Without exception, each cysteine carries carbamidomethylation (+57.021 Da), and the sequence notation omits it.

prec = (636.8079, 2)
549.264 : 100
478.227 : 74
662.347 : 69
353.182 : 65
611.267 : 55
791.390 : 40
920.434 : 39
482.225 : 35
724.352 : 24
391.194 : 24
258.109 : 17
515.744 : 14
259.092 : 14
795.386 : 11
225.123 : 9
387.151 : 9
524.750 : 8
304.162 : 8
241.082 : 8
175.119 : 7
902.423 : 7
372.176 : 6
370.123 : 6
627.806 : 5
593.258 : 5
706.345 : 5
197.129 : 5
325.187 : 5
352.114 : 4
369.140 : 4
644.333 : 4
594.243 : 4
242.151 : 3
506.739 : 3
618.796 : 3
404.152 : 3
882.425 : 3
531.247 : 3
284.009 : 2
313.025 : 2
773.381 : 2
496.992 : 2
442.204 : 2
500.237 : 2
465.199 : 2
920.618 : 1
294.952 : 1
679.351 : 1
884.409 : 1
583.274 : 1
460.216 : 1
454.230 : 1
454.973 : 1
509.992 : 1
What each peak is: 175.119 is y(1) +R; 304.162 is y(2) +E; 391.194 is y(3) +S; 478.227 is y(4) +S; 549.264 is y(5) +A; 662.347 is y(6) +L; 791.390 is y(7) +E; 920.434 is y(8) +E; 524.750 is y(9)++ +Q; 225.123 is b(2) +[Gln->pyro-Glu]-QL; 353.182 is b(3) +Q; 482.225 is b(4) +E; 611.267 is b(5) +E; 724.352 is b(6) +L; 795.386 is b(7) +A; 882.425 is b(8) +S; 460.216 is y(4)-H2O; 644.333 is y(6)-H2O; 773.381 is y(7)-H2O; 902.423 is y(8)-H2O; 515.744 is y(9)-H2O++; 465.199 is b(4)-NH3; 593.258 is b(5)-H2O; 594.243 is b(5)-NH3; 706.345 is b(6)-H2O; 197.129 is a(2); 325.187 is a(3); 454.230 is a(4); 583.274 is a(5); 627.806 is parent-H2O++; 241.082 is int. EE-H2O; 242.151 is int. LQ; 258.109 is int. QE; 259.092 is int. EE; 369.140 is int. QEE-H2O; 372.176 is int. EEL; 387.151 is int. QEE; 500.237 is int. LQEE
Peptide: [Gln->pyro-Glu]-QLQEELASSER
P(correct): 0.99
Modified residues: cyclisation to pyroglutamate on the N-terminus | Chemical formula: C52H85N15O22 | Monoisotopic mass: 1271.5994 Da | Cleavages seen: 9 of 10 | From protein: Myosin-10 (MYH10, P35580) | Position in protein: 1691-1701 | Organism: Homo sapiens

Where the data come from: Sampled organism(s): Homo sapiens. Acquired with HCD fragmentation.